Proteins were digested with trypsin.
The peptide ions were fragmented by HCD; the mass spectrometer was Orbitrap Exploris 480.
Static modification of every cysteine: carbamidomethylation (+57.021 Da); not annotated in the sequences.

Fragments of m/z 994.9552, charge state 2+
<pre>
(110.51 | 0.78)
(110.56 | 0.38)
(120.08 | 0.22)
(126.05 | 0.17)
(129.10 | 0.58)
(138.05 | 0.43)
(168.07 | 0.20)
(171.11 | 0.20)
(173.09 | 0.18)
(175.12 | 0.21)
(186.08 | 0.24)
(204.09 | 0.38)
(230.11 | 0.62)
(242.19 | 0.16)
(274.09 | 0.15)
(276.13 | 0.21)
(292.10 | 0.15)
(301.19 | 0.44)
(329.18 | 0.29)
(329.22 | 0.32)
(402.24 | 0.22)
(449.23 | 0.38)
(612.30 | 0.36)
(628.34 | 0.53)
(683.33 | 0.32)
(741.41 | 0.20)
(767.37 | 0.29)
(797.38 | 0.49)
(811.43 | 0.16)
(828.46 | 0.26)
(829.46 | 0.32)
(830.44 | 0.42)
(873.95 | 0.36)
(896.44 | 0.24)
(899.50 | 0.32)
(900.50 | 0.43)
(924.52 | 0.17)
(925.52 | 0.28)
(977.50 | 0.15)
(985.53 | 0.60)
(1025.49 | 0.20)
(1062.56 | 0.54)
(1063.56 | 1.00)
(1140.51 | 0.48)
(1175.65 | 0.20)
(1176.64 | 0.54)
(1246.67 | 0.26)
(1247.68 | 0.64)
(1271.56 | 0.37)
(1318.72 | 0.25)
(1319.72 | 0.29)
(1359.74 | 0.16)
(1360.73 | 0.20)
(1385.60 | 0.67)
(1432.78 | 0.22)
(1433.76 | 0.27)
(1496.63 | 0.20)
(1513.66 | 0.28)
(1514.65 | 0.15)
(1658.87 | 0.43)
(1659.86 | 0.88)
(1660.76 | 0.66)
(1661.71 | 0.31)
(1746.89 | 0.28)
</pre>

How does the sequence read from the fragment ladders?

Precursor m/z 994.9552 at 2+ works out to 1987.896 Da neutral mass.

From the C-terminus, the y series, with water plus one proton (19.018) as its origin:
y(n) 449.23: +430.21 = a stretch of undetermined residues
y(n) 612.30: +163.07 = Y
y(n) 683.33: +71.03 = A
y(n) 797.38: +114.05 = N
y(n) 896.44: +99.06 = V
y(n) 1025.49: +129.05 = E
y(n) 1140.51: +115.02 = D
y(n) 1271.56: +131.05 = M
y(n) 1385.60: +114.04 = N
y(n) 1513.66: +128.06 = Q
Interval from the last y ion to the full peptide (MH+): 475.24 = a stretch of undetermined residues

b series (read from the N-terminus; start 1.007, a proton):
b2 173.09: +172.08 = tentatively A + T, order unknown
b3 230.11: +57.02 = G
b4 329.18: +99.07 = V

b 329.18 plus y 1513.66 differs from the neutral mass plus two protons by 147.07 = F

These steps get as far as [gap 172.08]GVFQNMDEVNAY[gap 430.21], leaving the gaps open.

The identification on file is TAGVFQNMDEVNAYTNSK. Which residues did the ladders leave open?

172.08 = TA (calculated 172.085)
430.21 = TNSK (calculated 430.218)
Calculated mass 1987.895 Da; observed 1987.896 Da.

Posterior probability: 0.99
Peak assignments:
- y(4), 449.23
- y(5), 612.30
- y(6), 683.33
- y(7), 797.38
- y(8), 896.44
- y(9), 1025.49
- y(10), 1140.51
- y(11), 1271.56
- y(12), 1385.60
- y(13), 1513.66
- b(2), 173.09
- b(3), 230.11
- b(4), 329.18
- y(1)-18, 129.10
- y(13)-17, 1496.63
- a(4), 301.19
- imm. F, 120.08
Probable second peptide in the scan: KLSPENAAIYASLPEGVAR [z=2] - y(1) 175.12, b(2) 242.19, b(3) 329.22, y(4) 402.24, y(6) 628.34, b(8) 811.43, y(8) 828.46, y(9) 899.50, b(9) 924.52, y(10) 1062.56, y(12) 1246.67